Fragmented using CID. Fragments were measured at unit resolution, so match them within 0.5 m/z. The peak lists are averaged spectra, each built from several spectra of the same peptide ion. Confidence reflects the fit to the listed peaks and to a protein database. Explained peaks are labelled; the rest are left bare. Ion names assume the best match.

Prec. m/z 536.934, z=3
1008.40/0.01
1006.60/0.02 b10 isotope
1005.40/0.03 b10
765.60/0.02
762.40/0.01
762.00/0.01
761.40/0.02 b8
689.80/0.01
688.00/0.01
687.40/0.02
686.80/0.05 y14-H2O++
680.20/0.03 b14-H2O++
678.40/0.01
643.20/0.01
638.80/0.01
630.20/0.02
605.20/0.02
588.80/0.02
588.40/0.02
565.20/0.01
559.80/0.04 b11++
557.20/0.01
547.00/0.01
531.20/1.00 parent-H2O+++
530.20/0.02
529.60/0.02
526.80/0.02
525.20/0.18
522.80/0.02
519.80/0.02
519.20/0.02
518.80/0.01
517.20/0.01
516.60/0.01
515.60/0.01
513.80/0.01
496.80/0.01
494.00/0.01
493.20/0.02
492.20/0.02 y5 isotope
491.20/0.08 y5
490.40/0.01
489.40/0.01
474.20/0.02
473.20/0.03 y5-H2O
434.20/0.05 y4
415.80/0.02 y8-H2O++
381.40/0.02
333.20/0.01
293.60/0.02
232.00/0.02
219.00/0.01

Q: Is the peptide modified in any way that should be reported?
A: No, nothing to report.

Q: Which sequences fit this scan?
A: FASEVAGVEDLGTTGR
Estimated probability: 0.99
Close rivals: none in contention

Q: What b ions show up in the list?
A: b8, b10 and b11.